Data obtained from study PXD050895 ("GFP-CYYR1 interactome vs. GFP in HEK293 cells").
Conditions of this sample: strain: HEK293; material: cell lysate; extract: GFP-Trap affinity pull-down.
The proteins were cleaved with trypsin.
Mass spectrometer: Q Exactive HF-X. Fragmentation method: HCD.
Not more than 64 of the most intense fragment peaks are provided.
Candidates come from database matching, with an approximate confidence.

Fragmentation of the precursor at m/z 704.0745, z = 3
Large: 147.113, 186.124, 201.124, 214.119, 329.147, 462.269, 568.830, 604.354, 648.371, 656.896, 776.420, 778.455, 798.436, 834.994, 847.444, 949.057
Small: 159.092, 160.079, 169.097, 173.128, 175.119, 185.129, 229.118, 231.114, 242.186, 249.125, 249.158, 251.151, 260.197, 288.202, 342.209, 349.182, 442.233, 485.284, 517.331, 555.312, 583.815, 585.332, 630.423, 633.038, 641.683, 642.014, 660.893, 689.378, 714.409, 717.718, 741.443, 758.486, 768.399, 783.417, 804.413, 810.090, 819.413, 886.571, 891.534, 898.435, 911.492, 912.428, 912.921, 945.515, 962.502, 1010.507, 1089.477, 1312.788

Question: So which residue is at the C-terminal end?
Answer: Residue: lysine (K).

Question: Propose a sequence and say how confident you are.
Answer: NVDILKDPETVKQLGSILK (0.99)

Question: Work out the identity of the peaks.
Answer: a2+ = 186.124, y12++ = 656.896, b2+ = 214.119, b3+ = 329.147, y17++ = 949.057, y12-NH3++ = 648.371, TV internal = 201.124, b7+ = 798.436, y1+ = 147.113, y14++ = 778.455, y15++ = 834.994, y12+ = 1312.788, DI internal = 229.118, y7+ = 758.486, y8+ = 886.571, y13++ = 714.409, y2+ = 260.197, b4+ = 442.233, y17+++ = 633.038, y2-H2O+ = 242.186, y6+ = 630.423, TV-CO internal = 173.128, y16++ = 891.534, b5+ = 555.312, y5+ = 517.331, y7-NH3+ = 741.443, b6++ = 342.209